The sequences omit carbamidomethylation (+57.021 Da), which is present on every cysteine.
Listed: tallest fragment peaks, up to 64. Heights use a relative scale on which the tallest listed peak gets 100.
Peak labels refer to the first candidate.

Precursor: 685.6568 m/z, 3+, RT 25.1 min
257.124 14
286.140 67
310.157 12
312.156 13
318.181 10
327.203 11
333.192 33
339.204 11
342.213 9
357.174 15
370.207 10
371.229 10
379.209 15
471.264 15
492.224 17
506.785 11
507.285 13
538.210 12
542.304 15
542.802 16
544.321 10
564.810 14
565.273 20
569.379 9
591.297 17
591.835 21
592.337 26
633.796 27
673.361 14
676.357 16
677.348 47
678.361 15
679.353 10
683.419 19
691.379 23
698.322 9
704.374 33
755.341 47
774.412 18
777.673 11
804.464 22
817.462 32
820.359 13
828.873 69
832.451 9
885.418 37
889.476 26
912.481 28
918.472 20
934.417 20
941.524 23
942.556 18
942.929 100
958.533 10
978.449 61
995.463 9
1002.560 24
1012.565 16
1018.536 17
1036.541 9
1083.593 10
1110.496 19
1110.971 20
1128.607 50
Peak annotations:
544.32: y4
673.36: y5 +E
774.41: y6 +T
698.32: y11++
755.34: y12++ +N
828.87: y13++ +F
885.42: y14++ +L
942.93: y15++ +D
978.45: y16++ +A
286.14: b3 +VAD
565.27: y9-H2O++
820.36: y13-NH3++
934.42: y15-NH3++
370.21: int(QQL)
Putative peptide: VADLFNEPMNQTEQQLR with a sodium ion in place of a proton (+21.982 Da) (unlocalised)
How sure: fairly confident

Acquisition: The sample under study is from Myxococcus xanthus. Recorded for this sample: material: cells; treatment: biotin 100 µM and cephalexin 35 µg/ml; time: 4 h; medium: 1% CTT liquid medium; extract: streptavidin enrichment of biotinylated proteins, on-bead tryptic digest. Protein cleavage by trypsin. The instrument in this experiment was Orbitrap Exploris 480; ions were fragmented by HCD.